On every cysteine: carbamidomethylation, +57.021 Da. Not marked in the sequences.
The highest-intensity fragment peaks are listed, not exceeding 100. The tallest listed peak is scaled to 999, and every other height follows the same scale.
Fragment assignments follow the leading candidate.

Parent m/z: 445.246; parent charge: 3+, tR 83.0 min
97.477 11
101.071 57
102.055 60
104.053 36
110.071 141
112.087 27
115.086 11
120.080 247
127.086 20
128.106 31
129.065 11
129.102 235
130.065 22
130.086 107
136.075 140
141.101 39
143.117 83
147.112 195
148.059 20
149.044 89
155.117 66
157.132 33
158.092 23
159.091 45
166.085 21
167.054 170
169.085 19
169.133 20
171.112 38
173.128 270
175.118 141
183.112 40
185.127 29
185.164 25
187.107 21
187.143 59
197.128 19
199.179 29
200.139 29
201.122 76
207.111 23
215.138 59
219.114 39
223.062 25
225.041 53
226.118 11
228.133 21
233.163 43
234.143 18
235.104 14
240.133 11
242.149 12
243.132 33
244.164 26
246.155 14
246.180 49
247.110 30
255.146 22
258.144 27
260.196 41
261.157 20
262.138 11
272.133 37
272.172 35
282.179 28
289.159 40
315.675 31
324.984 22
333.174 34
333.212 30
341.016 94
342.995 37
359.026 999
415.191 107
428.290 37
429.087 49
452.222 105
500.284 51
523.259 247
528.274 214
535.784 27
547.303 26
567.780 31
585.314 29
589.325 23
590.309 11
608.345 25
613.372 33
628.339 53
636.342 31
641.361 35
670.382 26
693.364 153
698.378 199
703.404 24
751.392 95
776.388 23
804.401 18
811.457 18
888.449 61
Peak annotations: y1 +R at 175.12, y2 +N at 289.16, y3 +Y at 452.22, y4 +A at 523.26, y5 +I at 636.34, y6 +G at 693.36, b3 +REE at 415.19, b4 +L at 528.27, b5 +I at 641.36, b6 +G at 698.38, b7 +I at 811.46, y1-NH3 at 158.09, y2-NH3 at 272.13, a4 at 500.28, a6 at 670.38, GIA internal at 242.15, imm E at 102.06, imm R-NH3 at 112.09, imm Y at 136.08
Hits:
#1 REELIGIAYNR: 99%
PTMs: none; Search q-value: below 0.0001; Order not fixed by the main ion series: R1-E3
Apparently also in the isolation window: TVM[Oxidation]VHGFTLGEK [z=3] - y1 at 147.11, b2 at 201.12, y3 at 333.17, y5 at 547.30, y7 at 751.39, y8 at 888.45

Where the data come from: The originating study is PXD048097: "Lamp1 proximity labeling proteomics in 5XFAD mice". Sample organism: Mus musculus. Conditions of this sample: treatment: proximity labeling with Lamp1 bait. The sample was digested using trypsin. The spectra come from Q Exactive, and fragmentation was by HCD.